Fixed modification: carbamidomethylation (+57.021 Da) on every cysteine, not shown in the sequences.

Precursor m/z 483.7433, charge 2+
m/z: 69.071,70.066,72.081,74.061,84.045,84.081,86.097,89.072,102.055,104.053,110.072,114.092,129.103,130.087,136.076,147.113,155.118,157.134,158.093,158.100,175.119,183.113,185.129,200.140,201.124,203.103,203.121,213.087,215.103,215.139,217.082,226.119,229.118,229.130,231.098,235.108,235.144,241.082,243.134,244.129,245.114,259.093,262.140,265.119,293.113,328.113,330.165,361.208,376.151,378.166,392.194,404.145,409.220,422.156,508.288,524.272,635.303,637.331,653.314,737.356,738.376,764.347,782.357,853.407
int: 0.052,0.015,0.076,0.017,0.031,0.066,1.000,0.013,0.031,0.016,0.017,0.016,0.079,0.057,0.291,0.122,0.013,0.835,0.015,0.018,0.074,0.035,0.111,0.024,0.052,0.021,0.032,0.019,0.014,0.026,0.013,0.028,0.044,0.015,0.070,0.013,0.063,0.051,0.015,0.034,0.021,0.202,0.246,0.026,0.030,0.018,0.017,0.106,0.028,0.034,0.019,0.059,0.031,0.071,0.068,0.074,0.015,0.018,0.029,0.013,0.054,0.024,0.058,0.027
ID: IDTEVYAR
Match confidence: probable, 85%
Runners-up: other (unlikely, 15%)
Mods: none | Formula: C42H67N11O15 | Calculated mass: 965.4818 Da | Matched intensity: 39% | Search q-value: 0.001 | Order not shown by the fragments: Y6-A7
Matched peaks: 175.119: y1; 409.220: y3; 508.288: y4; 637.331: y5; 738.376: y6; 853.407: y7; 229.118: b2; 330.165: b3; 158.093: y1-NH3; 229.130: y2-NH3; 392.194: y3-NH3; 201.124: a2; 72.081: imm V; 74.061: imm T; 84.045: imm E-H2O; 86.097: imm L/I; 102.055: imm E; 136.076: imm Y

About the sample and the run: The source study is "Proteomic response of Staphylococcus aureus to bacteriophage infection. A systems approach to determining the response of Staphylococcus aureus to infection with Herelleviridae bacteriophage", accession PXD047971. Species of origin: Staphylococcus aureus. Proteins were digested with trypsin. Measurements were performed with Q Exactive HF as the instrument.